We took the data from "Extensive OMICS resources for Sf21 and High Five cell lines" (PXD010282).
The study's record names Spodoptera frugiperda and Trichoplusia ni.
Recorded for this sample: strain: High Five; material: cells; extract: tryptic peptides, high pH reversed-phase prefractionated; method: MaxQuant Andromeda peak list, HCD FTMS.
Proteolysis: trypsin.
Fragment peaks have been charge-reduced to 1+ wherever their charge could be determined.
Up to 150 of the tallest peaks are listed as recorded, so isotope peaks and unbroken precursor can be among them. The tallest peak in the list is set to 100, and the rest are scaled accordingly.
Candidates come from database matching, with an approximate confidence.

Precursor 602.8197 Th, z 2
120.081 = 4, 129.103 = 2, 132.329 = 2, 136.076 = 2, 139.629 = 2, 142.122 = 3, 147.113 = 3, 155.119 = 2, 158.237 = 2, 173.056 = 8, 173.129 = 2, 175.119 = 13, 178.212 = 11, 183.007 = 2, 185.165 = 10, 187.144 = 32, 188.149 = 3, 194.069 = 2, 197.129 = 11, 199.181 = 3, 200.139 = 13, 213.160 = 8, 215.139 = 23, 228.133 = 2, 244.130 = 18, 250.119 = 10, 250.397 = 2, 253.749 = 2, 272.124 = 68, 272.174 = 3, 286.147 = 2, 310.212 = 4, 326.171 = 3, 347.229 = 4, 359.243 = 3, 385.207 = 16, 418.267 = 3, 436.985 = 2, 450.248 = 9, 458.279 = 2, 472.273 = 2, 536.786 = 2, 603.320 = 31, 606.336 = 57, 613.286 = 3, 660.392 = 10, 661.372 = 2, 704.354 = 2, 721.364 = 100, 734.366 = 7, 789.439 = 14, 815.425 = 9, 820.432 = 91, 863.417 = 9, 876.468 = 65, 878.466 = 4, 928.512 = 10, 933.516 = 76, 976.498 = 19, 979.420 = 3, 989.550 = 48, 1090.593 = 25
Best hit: N[Deamidated]GVLVDGVFQR
Estimated confidence: 95%
Explained intensity: 53%
Bonds covered: 7 of 10
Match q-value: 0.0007
Assigned peaks: 175.119 y1 +R, 450.248 y3 +FQ, 606.336 y5 +GV, 721.364 y6 +D, 820.432 y7 +V, 933.516 y8 +L, 173.056 b2 +N[Deamidated]G, 272.124 b3 +V, 385.207 b4 +L, 244.130 a3, 185.165 int. VL-CO, 213.160 int. VL, 120.081 imm(F)